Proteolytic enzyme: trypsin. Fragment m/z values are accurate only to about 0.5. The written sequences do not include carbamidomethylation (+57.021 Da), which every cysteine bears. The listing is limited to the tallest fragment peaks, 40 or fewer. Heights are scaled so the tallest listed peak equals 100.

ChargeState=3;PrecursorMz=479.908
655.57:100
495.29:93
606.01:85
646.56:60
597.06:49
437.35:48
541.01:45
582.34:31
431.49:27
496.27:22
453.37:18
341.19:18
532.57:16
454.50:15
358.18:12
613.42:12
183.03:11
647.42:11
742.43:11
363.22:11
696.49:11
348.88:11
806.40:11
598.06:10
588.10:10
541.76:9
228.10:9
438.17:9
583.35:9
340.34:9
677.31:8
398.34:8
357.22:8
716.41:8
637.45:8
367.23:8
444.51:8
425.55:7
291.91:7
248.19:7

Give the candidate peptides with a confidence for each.
GAVEKQENSPGHGK
P(correct): 99%

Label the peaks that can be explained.
228.10 b3; 248.19 y5^2+; 291.91 y6^2+; 341.19 y3; 348.88 y7^2+; 357.22 b4; 398.34 y4; 437.35 y12^3+; 495.29 y5; 496.27 y5 isotope; 541.76 y10^2+; 582.34 y6; 583.35 y6 isotope; 606.01 y11^2+; 613.42 b6; 637.45 b13-H2O^2+; 646.56 b13^2+; 655.57 y12^2+; 696.49 y7; 742.43 b7

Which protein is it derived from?
Angiomotin-like protein 1 (Amotl1, Q9D4H4, Mus musculus), residues 928 to 941.

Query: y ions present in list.
y3, y4, y5, y6, y7, y10, y11 and y12.

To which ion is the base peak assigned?
m/z 655.57 is y12^2+: the last 12 residues (VEKQENSPGHGK), charge 2+.